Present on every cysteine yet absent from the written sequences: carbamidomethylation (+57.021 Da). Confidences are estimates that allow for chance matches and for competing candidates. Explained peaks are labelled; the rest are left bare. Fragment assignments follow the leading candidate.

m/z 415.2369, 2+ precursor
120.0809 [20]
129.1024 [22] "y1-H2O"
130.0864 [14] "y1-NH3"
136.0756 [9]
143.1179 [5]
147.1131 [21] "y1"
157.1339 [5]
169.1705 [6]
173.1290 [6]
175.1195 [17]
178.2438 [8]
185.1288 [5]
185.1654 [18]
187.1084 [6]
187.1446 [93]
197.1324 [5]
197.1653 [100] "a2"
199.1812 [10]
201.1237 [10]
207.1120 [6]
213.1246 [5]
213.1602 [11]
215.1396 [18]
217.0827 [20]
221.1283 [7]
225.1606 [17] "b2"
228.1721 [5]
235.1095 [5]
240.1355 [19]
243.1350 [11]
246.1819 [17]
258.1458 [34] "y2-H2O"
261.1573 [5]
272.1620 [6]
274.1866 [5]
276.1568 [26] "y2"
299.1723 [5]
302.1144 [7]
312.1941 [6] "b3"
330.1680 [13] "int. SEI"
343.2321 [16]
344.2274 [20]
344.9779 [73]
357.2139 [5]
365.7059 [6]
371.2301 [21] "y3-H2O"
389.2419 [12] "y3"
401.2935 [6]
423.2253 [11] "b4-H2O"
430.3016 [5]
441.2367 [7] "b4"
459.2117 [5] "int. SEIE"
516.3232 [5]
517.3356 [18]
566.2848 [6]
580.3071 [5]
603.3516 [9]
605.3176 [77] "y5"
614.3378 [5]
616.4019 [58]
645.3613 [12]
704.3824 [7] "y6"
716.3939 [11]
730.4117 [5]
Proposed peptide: [Delta:H(2)C(2)]-VVSEIEK
Reliability: probable, 85%
Not ruled out: none of these (unlikely, 15%)
Modifications: an acetaldehyde adduct on the N-terminus; Intensity explained: 38%; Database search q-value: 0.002; Measured neutral mass: 828.459 Da; Residues the ladder does not order: none

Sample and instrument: Organism of origin: Caenorhabditis elegans. The sample: material: whole body; genotype: wild type; treatment: Escherichia coli OP50 (control); time: 12 h post L4 (young adult); medium: peptone-free medium plates. Proteolytic enzyme: trypsin. Fragmentation by HCD; spectra measured on Orbitrap Fusion Lumos.